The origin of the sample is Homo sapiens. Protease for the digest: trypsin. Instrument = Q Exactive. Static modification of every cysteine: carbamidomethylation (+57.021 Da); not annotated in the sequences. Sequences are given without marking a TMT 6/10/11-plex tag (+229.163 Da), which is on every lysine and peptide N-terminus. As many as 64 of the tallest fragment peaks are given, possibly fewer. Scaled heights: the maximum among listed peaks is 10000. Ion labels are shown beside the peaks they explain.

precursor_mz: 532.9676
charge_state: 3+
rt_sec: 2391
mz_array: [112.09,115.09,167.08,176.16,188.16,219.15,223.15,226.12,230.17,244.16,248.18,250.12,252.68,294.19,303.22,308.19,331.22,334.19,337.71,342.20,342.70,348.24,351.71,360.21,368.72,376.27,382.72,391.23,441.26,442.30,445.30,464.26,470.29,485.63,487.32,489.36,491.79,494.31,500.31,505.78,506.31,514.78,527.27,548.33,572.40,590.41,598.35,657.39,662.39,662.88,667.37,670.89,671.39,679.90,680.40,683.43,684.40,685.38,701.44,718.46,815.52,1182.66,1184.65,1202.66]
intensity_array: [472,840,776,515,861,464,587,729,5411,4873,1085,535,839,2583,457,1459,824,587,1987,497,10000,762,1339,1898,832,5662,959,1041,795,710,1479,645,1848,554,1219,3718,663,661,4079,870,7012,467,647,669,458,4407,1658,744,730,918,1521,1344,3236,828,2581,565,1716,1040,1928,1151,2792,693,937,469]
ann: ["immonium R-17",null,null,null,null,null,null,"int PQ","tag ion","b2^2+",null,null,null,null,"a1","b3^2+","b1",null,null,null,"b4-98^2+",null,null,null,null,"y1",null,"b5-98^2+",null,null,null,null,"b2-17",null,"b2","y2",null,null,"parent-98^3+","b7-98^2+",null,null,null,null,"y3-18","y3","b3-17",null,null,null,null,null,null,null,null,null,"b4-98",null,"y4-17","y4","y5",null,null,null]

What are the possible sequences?
TRQS(ph)PQTLK - very high

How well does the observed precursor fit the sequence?
Error in ppm: +0.5 (calculated m/z 532.9673).